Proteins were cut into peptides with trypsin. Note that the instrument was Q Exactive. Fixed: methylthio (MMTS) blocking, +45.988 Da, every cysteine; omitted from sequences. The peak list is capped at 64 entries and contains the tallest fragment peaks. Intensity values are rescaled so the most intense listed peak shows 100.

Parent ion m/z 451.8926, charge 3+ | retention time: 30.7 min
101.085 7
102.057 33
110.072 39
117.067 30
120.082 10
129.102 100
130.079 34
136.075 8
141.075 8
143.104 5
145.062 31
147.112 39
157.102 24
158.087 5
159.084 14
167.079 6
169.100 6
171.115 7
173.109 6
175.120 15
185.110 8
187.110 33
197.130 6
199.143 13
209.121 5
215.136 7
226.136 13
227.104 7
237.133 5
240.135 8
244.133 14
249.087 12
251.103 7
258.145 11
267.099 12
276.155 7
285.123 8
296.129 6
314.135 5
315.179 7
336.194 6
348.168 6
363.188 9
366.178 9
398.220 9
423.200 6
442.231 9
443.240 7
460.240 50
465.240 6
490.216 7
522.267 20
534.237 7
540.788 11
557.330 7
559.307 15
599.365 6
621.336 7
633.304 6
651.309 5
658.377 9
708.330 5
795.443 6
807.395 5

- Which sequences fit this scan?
  SGEGVEHVVPSEK (0.99)

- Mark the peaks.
  147.112 y1 +K, 276.155 y2 +E, 363.188 y3 +S, 460.240 y4 +P, 559.307 y5 +V, 658.377 y6 +V, 795.443 y7 +H, 398.220 y7^2, 540.788 y10^2 +GVE, 145.062 b2 +SG, 129.102 y1-H2O, 258.145 y2-H2O, 442.231 y4-H2O, 117.067 a2, 314.135 PSE internal, 348.168 VEH-H2O internal, 366.178 VEH internal, 423.200 GVEH internal, 110.072 imm(H)

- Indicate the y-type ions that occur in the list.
  y1, y2, y3, y4, y5, y6, y7 and y10.

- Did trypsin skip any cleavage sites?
  None.

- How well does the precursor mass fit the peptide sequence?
  Computed m/z 451.8930, giving -0.9 ppm error.

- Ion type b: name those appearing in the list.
  b2.